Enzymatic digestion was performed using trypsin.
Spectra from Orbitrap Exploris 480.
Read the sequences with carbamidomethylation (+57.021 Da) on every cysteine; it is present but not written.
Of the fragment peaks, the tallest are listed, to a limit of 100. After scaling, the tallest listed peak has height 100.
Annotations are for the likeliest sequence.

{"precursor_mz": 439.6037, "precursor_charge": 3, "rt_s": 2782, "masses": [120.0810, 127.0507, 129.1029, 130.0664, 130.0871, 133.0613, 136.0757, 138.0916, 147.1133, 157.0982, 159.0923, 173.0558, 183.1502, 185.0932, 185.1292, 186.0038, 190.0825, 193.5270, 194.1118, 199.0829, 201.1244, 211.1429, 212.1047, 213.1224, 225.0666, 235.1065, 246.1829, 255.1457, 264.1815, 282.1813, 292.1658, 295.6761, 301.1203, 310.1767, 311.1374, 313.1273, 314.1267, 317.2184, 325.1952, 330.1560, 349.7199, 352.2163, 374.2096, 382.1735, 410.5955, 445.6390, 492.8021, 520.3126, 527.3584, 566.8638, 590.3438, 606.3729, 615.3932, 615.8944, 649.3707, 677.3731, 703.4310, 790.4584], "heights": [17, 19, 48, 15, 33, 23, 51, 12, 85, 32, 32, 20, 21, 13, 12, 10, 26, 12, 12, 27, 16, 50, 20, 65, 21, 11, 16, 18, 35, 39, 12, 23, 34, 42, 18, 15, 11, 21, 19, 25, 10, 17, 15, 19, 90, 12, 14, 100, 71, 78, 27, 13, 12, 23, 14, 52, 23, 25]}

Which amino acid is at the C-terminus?
Lysine, written K.

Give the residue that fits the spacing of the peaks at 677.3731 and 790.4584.
The gap equals 113.0853 and corresponds to leucine or isoleucine (L/I), which has a residue mass of 113.0841.

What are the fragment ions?
129.10 y1-H2O, 130.09 y1-NH3, 147.11 y1, 157.10 a2, 185.09 b2, 246.18 y2, 255.15 b5^2, 264.18 y5^2, 282.18 internal-PAL, 317.22 y3, 410.60 y12^3, 527.36 y5, 566.86 y11^2, 590.34 internal-PARPPA, 615.39 y12^2, 677.37 b7, 790.46 b8

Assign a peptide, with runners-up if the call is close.
* SPARPPALPLAVK (99%)